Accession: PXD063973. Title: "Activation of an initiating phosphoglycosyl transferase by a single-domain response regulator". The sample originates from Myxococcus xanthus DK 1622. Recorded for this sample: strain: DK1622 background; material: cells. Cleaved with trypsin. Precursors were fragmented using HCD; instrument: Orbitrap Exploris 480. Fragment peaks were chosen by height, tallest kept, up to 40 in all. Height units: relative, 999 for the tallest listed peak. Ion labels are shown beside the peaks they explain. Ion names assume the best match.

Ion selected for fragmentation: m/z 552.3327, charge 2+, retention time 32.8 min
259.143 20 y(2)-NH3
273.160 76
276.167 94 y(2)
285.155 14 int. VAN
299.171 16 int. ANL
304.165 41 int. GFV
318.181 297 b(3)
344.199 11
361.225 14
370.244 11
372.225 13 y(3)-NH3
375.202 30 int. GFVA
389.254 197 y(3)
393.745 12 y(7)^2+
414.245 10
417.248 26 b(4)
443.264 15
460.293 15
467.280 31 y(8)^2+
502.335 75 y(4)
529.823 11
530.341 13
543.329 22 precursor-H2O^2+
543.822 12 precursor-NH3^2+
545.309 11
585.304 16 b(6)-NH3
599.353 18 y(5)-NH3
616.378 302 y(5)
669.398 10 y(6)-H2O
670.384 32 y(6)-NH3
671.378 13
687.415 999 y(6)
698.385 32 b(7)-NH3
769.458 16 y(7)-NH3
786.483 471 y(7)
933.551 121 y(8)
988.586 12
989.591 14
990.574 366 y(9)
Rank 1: LGFVANLLTR [0.99]
Chemical formula: C51H86N14O13 | Calculated monoisotopic mass: 1102.6499 Da | Precursor mass error: +0.9 ppm | Bond coverage: 8 of 9 | Protein: Adenylyl-sulfate kinase (MXAN_4064, Q1D531) | Position in protein: 67-76 | Residues whose order the peaks leave open: T9-R10